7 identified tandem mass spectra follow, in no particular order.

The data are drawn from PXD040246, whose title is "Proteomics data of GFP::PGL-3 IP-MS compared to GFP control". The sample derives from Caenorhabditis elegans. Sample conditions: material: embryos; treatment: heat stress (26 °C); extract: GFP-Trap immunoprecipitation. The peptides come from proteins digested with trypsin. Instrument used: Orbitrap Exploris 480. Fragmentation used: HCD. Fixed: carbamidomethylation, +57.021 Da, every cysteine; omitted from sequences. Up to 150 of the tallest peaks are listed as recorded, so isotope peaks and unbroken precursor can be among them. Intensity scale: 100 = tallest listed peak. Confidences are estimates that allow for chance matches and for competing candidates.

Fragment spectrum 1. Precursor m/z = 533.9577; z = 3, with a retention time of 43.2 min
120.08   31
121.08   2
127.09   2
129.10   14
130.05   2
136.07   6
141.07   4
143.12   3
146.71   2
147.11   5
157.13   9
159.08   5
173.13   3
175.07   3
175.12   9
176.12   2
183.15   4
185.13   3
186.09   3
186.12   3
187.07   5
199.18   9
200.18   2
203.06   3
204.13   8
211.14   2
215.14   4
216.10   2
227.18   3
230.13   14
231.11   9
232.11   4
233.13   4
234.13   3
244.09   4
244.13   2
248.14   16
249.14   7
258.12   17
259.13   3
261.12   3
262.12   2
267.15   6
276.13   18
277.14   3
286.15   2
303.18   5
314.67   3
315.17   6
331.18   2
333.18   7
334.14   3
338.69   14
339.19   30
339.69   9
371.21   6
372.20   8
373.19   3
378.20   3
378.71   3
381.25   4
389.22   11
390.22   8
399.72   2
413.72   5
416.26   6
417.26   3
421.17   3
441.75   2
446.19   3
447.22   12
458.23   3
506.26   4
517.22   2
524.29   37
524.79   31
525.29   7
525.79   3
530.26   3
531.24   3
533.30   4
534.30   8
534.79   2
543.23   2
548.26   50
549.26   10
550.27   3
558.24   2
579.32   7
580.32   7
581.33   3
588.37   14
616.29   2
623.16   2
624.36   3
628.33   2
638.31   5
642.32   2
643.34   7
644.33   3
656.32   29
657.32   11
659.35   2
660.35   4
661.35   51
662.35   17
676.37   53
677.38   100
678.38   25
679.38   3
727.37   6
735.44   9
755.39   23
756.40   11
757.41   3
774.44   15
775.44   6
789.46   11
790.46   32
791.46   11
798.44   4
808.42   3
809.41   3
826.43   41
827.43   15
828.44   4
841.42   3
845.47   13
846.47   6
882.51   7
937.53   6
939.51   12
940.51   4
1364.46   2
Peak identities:
  129.10 y1-H2O
  147.11 y1
  175.07 a2
  186.12 y2-H2O
  203.06 b2
  204.13 y2
  315.17 y3-H2O
  331.18 y6^2
  333.18 y3
  378.20 b7^2
  381.25 int. PIVA
  413.72 b8^2
  446.19 b4
  447.22 y4
  531.24 y5-NH3
  543.23 b5
  548.26 y5
  549.26 y5 M+1
  550.27 y5 M+2
  628.33 a6
  638.31 b6-H2O
  643.34 y6-H2O
  656.32 b6
  657.32 b6 M+1
  661.35 y6
  662.35 y6 M+1
  727.37 b14^2
  755.39 b7
  756.40 b7 M+1
  757.41 b7 M+2
  774.44 y7
  775.44 y7 M+1
  808.42 b8-H2O
  809.41 b8-NH3
  826.43 b8
  827.43 b8 M+1
  828.44 b8 M+2
  845.47 y8
  846.47 y8 M+1
  939.51 b9
  940.51 b9 M+1
Best match: DSDKPIVAILTNEGK - 0.99

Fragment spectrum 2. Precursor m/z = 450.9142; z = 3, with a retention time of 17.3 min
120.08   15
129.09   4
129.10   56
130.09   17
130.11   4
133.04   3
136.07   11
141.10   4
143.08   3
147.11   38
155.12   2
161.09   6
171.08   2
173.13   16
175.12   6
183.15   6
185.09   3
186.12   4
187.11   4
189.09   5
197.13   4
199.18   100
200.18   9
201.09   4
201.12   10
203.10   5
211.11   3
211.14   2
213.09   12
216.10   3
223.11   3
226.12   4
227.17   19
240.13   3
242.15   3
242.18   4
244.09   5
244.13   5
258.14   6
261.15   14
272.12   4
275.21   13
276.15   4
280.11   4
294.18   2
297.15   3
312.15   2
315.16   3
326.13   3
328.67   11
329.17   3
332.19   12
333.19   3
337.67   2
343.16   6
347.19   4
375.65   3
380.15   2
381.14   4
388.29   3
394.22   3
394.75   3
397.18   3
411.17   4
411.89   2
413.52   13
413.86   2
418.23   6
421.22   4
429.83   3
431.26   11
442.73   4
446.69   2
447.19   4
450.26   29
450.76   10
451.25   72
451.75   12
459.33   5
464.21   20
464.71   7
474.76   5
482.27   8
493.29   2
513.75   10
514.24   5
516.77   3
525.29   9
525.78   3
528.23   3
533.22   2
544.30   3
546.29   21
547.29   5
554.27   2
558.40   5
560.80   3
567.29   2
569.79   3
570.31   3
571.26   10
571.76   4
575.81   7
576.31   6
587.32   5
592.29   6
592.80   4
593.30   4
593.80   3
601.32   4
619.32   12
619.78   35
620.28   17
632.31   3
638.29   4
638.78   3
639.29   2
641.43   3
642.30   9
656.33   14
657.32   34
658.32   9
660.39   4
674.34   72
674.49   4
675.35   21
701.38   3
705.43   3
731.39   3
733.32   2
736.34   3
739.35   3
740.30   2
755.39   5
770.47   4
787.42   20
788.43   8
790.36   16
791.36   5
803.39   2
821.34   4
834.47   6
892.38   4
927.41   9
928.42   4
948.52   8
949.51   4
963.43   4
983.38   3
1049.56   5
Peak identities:
  129.10 y1-H2O
  130.09 y1-NH3
  130.11 y1-H2O M+1
  147.11 y1
  173.13 a2
  201.12 b2
  275.21 y2
  388.29 y3
  459.33 y4
  474.76 y8^2
  516.77 y9-NH3^2
  525.29 y9^2
  558.40 y5
  567.29 y10-NH3^2
  575.81 y10^2
  576.31 y10^2 M+1
  587.32 y11-CH4SO^2
  619.32 y11^2
  641.43 y6-CH4SO
  705.43 y6
  834.47 y7
  948.52 y8
  963.43 b9
  1049.56 y9
Best match: LSTTNEM(+15.99)VAIKK - 0.99

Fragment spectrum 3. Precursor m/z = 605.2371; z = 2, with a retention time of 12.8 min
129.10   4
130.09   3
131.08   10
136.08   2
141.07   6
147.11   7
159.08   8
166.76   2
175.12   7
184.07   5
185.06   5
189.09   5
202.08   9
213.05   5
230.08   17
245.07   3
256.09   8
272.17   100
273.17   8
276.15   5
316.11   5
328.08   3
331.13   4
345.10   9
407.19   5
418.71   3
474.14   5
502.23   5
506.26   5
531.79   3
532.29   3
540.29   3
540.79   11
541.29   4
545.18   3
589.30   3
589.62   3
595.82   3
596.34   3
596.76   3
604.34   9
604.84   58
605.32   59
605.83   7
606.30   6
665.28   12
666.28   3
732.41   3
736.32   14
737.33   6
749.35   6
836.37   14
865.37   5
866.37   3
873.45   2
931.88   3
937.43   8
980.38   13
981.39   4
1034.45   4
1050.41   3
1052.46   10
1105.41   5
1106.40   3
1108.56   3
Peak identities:
  136.08 imm. Y
  175.12 y1
  202.08 a2
  213.05 b2-NH3
  230.08 b2
  245.07 int. DE
  272.17 y2
  273.17 y2 M+1
  316.11 int. DEA
  328.08 b3-NH3
  345.10 b3
  474.14 b4
  502.23 y4
  545.18 b5
  665.28 y5
  666.28 y5 M+1
  736.32 y6
  737.33 y6 M+1
  865.37 y7
  866.37 y7 M+1
  980.38 y8
  981.39 y8 M+1
Best match: NDDEAYDDPR - 0.99

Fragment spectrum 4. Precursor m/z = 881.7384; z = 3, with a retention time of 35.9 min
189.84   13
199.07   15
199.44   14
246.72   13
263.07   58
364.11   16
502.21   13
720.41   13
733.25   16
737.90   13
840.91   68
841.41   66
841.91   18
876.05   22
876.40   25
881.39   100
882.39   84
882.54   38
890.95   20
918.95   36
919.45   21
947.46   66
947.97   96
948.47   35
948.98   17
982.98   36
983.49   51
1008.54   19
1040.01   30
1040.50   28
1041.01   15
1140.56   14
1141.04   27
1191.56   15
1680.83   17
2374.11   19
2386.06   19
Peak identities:
  199.07 b2-CH4SO
  263.07 b2
  364.11 b3
  733.25 b7-NH3
  840.91 y15^2
  841.41 y15^2 M+1
  841.91 y15^2 M+2
  876.05 precursor-NH3^3
  918.95 y17^2
  919.45 y17^2 M+1
  947.46 y18^2
  947.97 y18^2 M+1
  948.47 y18^2 M+2
  948.98 y18^2 M+3
  982.98 y19^2
  983.49 y19^2 M+1
  1008.54 y8
  1040.01 y20^2
  1140.56 y22^2
  1680.83 y15
Best match: M(+15.99)DTSNNAGGVGGNSDELLDKNLYSR - 0.90

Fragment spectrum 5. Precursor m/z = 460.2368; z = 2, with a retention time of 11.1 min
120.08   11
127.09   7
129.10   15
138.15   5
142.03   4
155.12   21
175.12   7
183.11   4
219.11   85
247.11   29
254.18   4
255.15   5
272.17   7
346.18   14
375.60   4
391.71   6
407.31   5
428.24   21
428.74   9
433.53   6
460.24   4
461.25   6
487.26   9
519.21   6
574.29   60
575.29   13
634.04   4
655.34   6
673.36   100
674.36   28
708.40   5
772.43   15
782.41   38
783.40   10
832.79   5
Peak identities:
  175.12 y1
  183.11 b2-CH4SO
  219.11 a2
  247.11 b2
  255.15 y2-NH3
  272.17 y2
  346.18 b3
  428.24 precursor-CH4SO^2
  428.74 precursor-CH4SO^2 M+1
  460.24 precursor^2
  487.26 y4
  574.29 y5
  575.29 y5 M+1
  655.34 y6-H2O
  673.36 y6
  674.36 y6 M+1
  772.43 y7
Best match: M(+15.99)VVSNTPR - 0.99

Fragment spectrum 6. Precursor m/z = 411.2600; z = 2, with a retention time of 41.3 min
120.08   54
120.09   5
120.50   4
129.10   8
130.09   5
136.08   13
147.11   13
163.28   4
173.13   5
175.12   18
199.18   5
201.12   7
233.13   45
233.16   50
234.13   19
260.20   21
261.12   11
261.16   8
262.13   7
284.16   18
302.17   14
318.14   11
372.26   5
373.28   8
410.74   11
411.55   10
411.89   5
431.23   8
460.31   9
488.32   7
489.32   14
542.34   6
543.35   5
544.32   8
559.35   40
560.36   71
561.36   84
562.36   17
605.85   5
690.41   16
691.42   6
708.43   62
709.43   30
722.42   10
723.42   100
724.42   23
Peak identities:
  120.08 imm. F
  129.10 y1-H2O
  130.09 y1-NH3
  147.11 y1
  173.13 int. SL-CO
  201.12 int. SL
  233.16 a2
  260.20 y2
  261.16 b2
  284.16 int. TSL-H2O
  302.17 int. TSL
  373.28 y3
  431.23 b4-H2O
  460.31 y4
  561.36 y5
  562.36 y5 M+1
  690.41 y6-H2O
  691.42 y6-H2O M+1
  708.43 y6
  709.43 y6 M+1
Best match: IFTSLLK - 0.99

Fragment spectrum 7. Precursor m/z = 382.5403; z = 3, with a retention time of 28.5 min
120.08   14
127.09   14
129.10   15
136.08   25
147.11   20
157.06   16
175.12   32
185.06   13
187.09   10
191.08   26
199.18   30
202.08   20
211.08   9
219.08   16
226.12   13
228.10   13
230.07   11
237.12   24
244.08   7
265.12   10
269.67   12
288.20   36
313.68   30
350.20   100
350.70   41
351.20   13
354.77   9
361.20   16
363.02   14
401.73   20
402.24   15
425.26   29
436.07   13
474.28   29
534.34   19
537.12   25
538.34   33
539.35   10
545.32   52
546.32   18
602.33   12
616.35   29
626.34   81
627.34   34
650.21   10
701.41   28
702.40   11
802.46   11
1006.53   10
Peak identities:
  136.08 imm. Y
  175.12 y1
  185.06 b2-NH3
  202.08 b2
  269.67 y4^2
  288.20 y2
  401.73 y6^2
  425.26 y3
  538.34 y4
  539.35 y4 M+1
  701.41 y5
  802.46 y6
Best match: SNAATYLHLR - 0.99